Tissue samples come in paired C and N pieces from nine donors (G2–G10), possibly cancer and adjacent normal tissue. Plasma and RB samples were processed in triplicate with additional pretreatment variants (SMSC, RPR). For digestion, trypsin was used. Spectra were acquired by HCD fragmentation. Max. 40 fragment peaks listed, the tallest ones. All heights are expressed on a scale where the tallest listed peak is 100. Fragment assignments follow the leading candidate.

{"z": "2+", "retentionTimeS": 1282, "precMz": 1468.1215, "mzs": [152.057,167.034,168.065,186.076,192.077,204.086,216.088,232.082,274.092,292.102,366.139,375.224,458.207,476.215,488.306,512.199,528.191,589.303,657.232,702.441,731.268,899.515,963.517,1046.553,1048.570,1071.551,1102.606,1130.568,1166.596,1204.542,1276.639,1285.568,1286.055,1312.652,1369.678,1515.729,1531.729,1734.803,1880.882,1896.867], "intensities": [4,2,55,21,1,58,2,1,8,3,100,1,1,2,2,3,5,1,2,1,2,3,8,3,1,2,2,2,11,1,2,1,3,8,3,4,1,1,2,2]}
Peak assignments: oxonium HexNAc-2H2O (168.065), oxonium HexNAc-H2O (186.076), oxonium HexNAc (204.086), oxonium HexHexNAc (366.139), y3+ (375.224), b4-H2O+ (458.207), b4+ (476.215), y4+ (488.306), oxonium HexHexNAcFuc (512.199), oxonium Hex2HexNAc (528.191), b5+ (589.303), y6+ (702.441), Y0+ (963.517), Y1+ (1166.596), Y1+Fuc+ (1312.652), Y2+ (1369.678), Y2+Fuc+ (1515.729), Y3+ (1531.729)
Suggested sequence: NM(ox)TLLVEK carrying about 1972 Da of N-glycan of unsettled composition (prob. 90%)
Neutral mass: 2934.228 Da